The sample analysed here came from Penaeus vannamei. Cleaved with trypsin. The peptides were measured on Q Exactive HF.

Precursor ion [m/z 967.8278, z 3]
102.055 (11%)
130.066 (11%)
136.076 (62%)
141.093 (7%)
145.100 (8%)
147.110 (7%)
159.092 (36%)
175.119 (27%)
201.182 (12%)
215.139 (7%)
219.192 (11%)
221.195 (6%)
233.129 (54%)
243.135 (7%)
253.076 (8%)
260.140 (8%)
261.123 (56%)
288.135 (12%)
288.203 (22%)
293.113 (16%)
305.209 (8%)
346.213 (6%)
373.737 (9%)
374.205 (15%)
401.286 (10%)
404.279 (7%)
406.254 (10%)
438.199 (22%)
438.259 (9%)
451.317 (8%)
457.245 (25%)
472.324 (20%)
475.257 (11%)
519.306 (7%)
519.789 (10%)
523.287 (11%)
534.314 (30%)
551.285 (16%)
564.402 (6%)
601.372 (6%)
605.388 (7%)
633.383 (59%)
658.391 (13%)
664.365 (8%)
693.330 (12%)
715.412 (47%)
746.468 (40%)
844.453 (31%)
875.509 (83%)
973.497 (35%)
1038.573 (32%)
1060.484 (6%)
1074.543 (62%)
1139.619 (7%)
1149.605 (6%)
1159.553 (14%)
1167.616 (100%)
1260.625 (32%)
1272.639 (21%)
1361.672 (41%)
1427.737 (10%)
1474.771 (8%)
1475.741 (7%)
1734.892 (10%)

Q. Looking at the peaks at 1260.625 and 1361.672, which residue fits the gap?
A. The observed gap, 101.047, agrees with the residue mass of threonine (T), 101.048.

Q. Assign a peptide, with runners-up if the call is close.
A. (itraq8)-TGAVLEYEPYITWTEEGGEAILR
Conf.: 99%
Other candidates: n/a

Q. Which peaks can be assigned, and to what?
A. 1167.616 (b8), 875.509 (b6), 1074.543 (y10), 136.076 (Y immonium), 633.383 (b4), 261.123 (int(PY)), 233.129 (int(PY-CO)), 715.412 (y7), 1361.672 (y12), 746.468 (b5), 159.092 (W immonium), 973.497 (y9), 1260.625 (y11), 1038.573 (b7), 844.453 (y8), 534.314 (b3), 175.119 (y1), 288.203 (y2), 472.324 (y4), 293.113 (int(EY)), 374.205 (int(PYI)), 658.391 (y6), 288.135 (int(TW)), 475.257 (int(PYIT)), 102.055 (E immonium), 1427.737 (b10), 406.254 (b1), 401.286 (y3), 1734.892 (y15), 1474.771 (y13), 260.140 (int(TW-CO)), 215.139 (int(IT)), 1139.619 (a8), 243.135 (int(LE)), 605.388 (a4), 601.372 (y5), 1149.605 (b8-H2O)

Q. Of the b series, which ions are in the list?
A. b1, b3, b4, b5, b6, b7, b8 and b10.

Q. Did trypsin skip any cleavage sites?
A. Count: 0.

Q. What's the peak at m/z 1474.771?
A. m/z 1474.771 is y13: the last 13 residues (ITWTEEGGEAILR), charge 1+.

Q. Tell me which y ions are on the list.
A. y1, y2, y3, y4, y5, y6, y7, y8, y9, y10, y11, y12, y13 and y15.